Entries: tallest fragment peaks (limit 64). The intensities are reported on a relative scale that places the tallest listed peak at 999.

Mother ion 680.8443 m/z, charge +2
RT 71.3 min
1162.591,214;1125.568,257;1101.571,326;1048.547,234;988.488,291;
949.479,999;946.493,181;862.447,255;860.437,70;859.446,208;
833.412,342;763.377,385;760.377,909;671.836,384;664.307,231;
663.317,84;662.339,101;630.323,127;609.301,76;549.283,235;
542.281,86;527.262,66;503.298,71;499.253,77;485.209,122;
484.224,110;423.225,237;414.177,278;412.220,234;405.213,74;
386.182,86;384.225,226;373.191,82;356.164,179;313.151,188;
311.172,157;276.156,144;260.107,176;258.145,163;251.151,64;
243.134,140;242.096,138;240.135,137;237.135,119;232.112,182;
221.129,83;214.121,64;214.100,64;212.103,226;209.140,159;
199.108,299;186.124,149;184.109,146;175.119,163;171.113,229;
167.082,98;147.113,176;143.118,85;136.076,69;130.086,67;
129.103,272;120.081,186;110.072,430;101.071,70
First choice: QMIEVPNC[+57.0215]ITR, fairly confident
PTMs: carbamidomethylation on C8; Molecular formula: C56H97N17O18S2; Precursor mass error: +7.5 ppm; Bonds covered: 6 of 10; Precursor neutral mass: 1359.674 Da
Peak annotations:
a1: 101.071
y1: 175.119
a2: 232.112
b2-H2O: 242.096
b2: 260.107
internal VPN: 311.172
b3-NH3: 356.164
b3: 373.191
b4-H2O: 484.224
b4-NH3: 485.209
y9-H2O++: 542.281
y4: 549.283
precursor-H2O++: 671.836
y6: 760.377
y7: 859.446
y8: 988.488
y9: 1101.571

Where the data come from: Material from Mus musculus was analysed. Conditions of this sample: genotype: wild type; health: healthy. The protease here was trypsin. Fragment spectra were generated by HCD and measured on Q Exactive HF-X.